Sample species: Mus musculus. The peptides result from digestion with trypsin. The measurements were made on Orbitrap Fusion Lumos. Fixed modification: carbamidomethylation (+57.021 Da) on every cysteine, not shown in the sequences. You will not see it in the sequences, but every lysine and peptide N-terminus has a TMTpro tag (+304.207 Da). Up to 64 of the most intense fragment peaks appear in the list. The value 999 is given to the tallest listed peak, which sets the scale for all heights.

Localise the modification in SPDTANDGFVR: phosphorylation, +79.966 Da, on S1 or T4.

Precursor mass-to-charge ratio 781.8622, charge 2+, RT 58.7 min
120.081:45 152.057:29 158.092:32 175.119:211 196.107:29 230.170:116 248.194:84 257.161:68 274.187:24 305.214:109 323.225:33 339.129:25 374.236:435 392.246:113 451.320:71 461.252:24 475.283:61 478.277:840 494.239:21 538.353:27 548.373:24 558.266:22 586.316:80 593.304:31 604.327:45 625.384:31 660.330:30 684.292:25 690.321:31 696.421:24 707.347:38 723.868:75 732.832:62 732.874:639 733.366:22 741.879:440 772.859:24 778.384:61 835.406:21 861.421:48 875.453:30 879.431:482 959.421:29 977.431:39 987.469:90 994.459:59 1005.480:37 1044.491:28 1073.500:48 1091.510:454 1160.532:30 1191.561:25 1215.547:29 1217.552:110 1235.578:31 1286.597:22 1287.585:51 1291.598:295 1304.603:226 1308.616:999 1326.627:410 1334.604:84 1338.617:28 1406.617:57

Position of the modification: S1. Written out: S[Phospho]PDTANDGFVR. A fit to y8 at 879.431, y9 at 994.459 and y10 at 1091.510 is obtained with S1 and not with T4.

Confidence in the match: firm, 99%
What each peak is: 120.081 immonium F, 158.092 y1-NH3, 175.119 y1, 257.161 y2-NH3, 274.187 y2, 305.214 intact tag, 461.252 y4-NH3, 478.277 y4, 586.316 b3-H3PO4, 593.304 y5, 684.292 b3, 690.321 y6-NH3, 707.347 y6, 732.874 prec-H3PO4++, 772.859 prec-H2O++, 778.384 y7, 861.421 y8-H2O, 879.431 y8, 977.431 y9-NH3, 987.469 b7-H3PO4, 994.459 y9, 1044.491 b8-H3PO4, 1073.500 y10-H2O, 1091.510 y10, 1191.561 b9-H3PO4